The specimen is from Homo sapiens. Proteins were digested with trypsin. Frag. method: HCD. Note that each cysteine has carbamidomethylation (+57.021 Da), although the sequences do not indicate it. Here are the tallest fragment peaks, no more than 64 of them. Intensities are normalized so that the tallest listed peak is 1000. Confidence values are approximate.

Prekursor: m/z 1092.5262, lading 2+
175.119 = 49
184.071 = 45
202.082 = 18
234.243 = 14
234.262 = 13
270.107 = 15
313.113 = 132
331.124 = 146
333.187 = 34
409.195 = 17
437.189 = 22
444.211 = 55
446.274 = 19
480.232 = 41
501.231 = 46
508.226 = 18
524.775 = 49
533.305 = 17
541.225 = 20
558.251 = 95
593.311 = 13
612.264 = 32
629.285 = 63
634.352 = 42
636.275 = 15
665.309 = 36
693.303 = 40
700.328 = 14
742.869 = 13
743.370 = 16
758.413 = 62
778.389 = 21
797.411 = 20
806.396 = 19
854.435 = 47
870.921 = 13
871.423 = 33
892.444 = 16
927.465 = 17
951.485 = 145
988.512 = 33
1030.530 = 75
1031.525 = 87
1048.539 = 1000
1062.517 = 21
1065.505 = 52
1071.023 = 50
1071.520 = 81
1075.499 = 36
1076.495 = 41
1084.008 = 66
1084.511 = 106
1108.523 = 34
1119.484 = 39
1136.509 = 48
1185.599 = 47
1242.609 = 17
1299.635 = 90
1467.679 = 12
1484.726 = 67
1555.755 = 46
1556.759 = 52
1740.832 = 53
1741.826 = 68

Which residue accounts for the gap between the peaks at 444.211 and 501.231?
Peak-to-peak difference 57.020; matches glycine (G), residue mass 57.021.

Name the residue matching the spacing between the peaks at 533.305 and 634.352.
Gap: 101.047 | Match: threonine (T) | Residue mass: 101.048

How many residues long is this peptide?
Peptide length = 23 residues.

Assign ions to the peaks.
175.119: y1 +R, 333.187: y3 +AS, 446.274: y4 +L, 533.305: y5 +S, 634.352: y6 +T, 797.411: y7 +Y, 854.435: y8 +G, 951.485: y9 +P, 1048.539: y10 +P, 1185.599: y11 +H, 593.311: y11 2+, 1242.609: y12 +G, 1299.635: y13 +G, 1484.726: y15 +GQ, 742.869: y15 2+, 1555.755: y16 +A, 778.389: y16 2+, 1740.832: y19 +GGA, 870.921: y19 2+, 927.465: y20 2+ +L, 202.082: b2 +[Carbamyl]-GT, 331.124: b3 +E, 444.211: b4 +L, 501.231: b5 +G, 558.251: b6 +G, 629.285: b7 +A, 700.328: b8 +A, 1136.509: b13, 1030.530: y10-H2O, 1031.525: y10-NH3, 1467.679: y15-NH3, 184.071: b2-H2O, 313.113: b3-H2O, 1119.484: b13-NH3, 1084.008: precursor-NH3 2+, 743.370: y15 2+ iso1, 1084.511: precursor-NH3 2+ iso1, 1556.759: y16 iso1, 1741.826: y19 iso1

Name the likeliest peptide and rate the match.
[Carbamyl]-GTELGGAAGQGGHPPGYTSLASR
Est. probability: 99%

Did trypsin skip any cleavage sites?
Missed cleavages: none.